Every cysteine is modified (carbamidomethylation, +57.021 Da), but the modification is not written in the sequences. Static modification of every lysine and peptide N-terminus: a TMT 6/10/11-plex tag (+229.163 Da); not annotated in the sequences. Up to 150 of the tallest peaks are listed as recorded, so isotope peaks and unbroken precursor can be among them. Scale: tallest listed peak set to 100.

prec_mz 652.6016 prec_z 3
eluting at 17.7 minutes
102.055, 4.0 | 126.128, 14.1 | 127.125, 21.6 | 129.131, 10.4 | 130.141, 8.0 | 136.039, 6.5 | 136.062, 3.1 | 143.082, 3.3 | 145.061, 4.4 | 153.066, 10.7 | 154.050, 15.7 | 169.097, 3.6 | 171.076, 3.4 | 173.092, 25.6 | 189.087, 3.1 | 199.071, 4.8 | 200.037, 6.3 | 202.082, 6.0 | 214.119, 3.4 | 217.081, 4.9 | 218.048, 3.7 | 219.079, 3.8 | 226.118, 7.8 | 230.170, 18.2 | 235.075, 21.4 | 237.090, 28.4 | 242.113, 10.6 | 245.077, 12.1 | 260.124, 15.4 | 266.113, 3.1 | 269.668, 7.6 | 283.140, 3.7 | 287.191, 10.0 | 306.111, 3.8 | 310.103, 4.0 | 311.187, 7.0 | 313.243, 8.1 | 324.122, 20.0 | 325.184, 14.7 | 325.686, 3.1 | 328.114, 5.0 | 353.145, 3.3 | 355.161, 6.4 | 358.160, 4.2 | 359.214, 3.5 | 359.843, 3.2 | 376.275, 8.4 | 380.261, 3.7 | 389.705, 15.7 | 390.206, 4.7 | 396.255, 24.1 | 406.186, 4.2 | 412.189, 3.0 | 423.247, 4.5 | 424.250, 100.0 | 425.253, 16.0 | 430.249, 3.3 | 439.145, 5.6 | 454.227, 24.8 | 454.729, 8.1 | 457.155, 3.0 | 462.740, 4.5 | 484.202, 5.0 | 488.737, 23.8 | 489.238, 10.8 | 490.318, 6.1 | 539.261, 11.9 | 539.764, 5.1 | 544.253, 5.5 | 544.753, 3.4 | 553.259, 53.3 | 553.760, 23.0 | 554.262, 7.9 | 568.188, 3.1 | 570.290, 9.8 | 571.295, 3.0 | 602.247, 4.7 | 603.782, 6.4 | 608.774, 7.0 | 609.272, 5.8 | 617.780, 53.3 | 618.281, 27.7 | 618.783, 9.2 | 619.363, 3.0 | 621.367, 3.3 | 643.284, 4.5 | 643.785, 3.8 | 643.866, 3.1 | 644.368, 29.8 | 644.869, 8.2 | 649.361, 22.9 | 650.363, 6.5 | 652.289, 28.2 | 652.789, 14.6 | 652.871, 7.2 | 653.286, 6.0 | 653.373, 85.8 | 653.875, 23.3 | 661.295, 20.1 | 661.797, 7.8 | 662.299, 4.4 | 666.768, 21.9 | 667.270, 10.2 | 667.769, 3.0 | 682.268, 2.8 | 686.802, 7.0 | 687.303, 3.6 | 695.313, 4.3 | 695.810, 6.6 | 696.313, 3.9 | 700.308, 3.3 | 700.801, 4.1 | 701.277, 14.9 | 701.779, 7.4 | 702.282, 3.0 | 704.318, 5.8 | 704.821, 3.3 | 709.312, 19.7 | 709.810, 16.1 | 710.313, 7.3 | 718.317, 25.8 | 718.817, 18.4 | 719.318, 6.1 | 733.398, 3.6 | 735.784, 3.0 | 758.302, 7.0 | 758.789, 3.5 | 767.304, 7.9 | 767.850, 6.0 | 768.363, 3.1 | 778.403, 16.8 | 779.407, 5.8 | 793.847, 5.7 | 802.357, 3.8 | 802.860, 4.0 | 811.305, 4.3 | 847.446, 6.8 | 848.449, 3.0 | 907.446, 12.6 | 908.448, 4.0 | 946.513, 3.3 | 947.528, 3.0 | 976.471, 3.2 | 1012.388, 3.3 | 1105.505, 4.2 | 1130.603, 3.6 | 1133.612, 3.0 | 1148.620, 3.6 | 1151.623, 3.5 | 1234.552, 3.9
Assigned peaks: 237.090 (y2 +M[Oxidation]A) | 324.122 (y3 +S) | 287.191 (b1 +G) | 424.250 (b2 +H) | 649.361 (b4 +PQ) | 325.184 (b4²⁺) | 778.403 (b5 +E) | 389.705 (b5²⁺) | 907.446 (b6 +E) | 454.227 (b6²⁺) | 602.247 (b8²⁺ +S[Phospho]E) | 666.768 (b9²⁺ +E) | 767.304 (b11²⁺ +SN) | 173.092 (y2-CH4SO) | 219.079 (y2-H2O) | 260.124 (y3-CH4SO) | 306.111 (y3-H2O) | 976.471 (b7-H3PO4) | 488.737 (b7-H3PO4²⁺) | 1105.505 (b8-H3PO4) | 553.259 (b8-H3PO4²⁺) | 1234.552 (b9-H3PO4) | 617.780 (b9-H3PO4²⁺) | 661.295 (b10-H3PO4²⁺) | 701.277 (b10-H2O²⁺) | 718.317 (b11-H3PO4²⁺) | 758.302 (b11-H2O²⁺) | 758.789 (b11-NH3²⁺) | 767.850 (b12-H3PO4²⁺) | 396.255 (a2) | 621.367 (a4) | 189.087 (int(ES-CO)) | 199.071 (int(ES-H2O)) | 202.082 (int(SN)) | 214.119 (int(NV)) | 217.081 (int(ES)) | 226.118 (int(PQ)) | 235.075 (int(SM[Oxidation])) | 355.161 (int(PQE)) | 484.202 (int(PQEE)) | 102.055 (Imm-E) | 230.170 (intact tag) | 126.128 (reporter) | 127.125 (reporter) | 129.131 (reporter) | 130.141 (reporter) | 325.686 (b4²⁺ isotope) | 390.206 (b5²⁺ isotope) | 425.253 (b2 isotope) | 454.729 (b6²⁺ isotope) | 489.238 (b7-H3PO4²⁺ isotope) | 553.760 (b8-H3PO4²⁺ isotope) | 554.262 (b8-H3PO4²⁺ 2nd isotope) | 618.281 (b9-H3PO4²⁺ isotope) | 618.783 (b9-H3PO4²⁺ 2nd isotope) | 650.363 (b4 isotope) | 661.797 (b10-H3PO4²⁺ isotope) | 662.299 (b10-H3PO4²⁺ 2nd isotope) | 667.270 (b9²⁺ isotope) | 667.769 (b9²⁺ 2nd isotope) | 701.779 (b10-H2O²⁺ isotope) | 702.282 (b10-H2O²⁺ 2nd isotope) | 718.817 (b11-H3PO4²⁺ isotope) | 719.318 (b11-H3PO4²⁺ 2nd isotope) | 779.407 (b5 isotope) | 908.448 (b6 isotope)
Assignment: GHPQEES[Phospho]EESNVSM[Oxidation]A
Conf.: secure
Calculated monoisotopic mass: 1954.7819 Da | Matched intensity: 60% | From protein: Secretogranin-1 (CHGB, P05060) | Protein positions: 305-319 | Taxon: Homo sapiens | Observed mass: 1954.783 Da | Order not fixed by the main ion series: P3-Q4, S7-E8, S10-N11, M14-A15

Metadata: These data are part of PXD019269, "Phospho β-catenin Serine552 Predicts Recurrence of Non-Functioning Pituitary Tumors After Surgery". The sample was obtained from Homo sapiens. Phosphoproteomic comparison of non-functioning pituitary neuroendocrine tumours grouped as non-invasive/non-recurrent, invasive and recurrent, aiming to find phosphorylation markers of recurrence after surgery. Tumour lysates were pooled per subgroup, TMT 4-plex labelled, combined, fractionated into 12 fractions and each fraction run in duplicate. Sample details: material: pituitary tumour tissue; clinical group: non-functioning pituitary tumour; extract: TiO2 phosphopeptide enrichment; tmt channels: non-invasive/non-recurrent (126), invasive (127, 129), recurrent (130); fraction: bRPLC fraction 10. Digestion: trypsin. Instrument = LTQ Orbitrap; fragmentation = HCD.